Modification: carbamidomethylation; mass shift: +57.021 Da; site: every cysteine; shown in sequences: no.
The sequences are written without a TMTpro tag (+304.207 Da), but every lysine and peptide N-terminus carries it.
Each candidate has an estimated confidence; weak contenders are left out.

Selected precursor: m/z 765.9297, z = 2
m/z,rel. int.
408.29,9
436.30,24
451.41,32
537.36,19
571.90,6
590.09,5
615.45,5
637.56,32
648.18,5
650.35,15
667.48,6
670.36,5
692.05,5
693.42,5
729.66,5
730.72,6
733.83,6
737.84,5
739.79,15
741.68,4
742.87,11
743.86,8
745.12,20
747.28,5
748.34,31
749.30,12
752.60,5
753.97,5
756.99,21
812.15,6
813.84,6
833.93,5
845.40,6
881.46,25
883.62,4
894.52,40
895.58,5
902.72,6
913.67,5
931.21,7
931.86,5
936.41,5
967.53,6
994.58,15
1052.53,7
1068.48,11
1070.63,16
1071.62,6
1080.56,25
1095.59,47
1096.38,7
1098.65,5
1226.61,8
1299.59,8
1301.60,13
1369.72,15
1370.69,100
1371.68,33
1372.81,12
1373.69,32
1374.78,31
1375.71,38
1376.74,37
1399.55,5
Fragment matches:
- 451.41: y1
- 637.56: y2
- 881.46: y4
- 994.58: y5
- 1095.59: y6
- 436.30: b1
- 537.36: b2
- 650.35: b3
- 894.52: b5
- 1080.56: b6
- 408.29: a1
- 1052.53: a6
- 756.99: p-H2O++
- 895.58: b5 M+1
Rank 1: MTLDEWK, probability 95%
Modified residues: only the fixed ones | Formula: C57[13C]14H113N11[15N]4O19S | Theoretical neutral mass: 1529.8409 Da | Cleavages seen: 5 of 6 | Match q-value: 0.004 | Measured neutral mass: 1529.845 Da | Cleavage: one end was not made by the enzyme

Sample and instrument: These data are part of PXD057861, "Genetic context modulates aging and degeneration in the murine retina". Organism of origin: Mus musculus. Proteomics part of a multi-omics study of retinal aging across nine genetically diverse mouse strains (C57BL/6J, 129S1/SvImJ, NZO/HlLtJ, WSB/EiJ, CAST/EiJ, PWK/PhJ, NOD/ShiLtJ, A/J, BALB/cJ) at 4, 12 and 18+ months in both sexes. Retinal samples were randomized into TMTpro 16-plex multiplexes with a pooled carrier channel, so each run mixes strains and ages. Conditions of this sample: material: retina; mixed conditions: nine mouse strains at 4, 12 and 18 months, both sexes, plus pooled carrier channel. The sample was digested using trypsin. MS/MS on Orbitrap Eclipse, fragmentation by CID. MS2 resolution: low (0.5 m/z tolerance).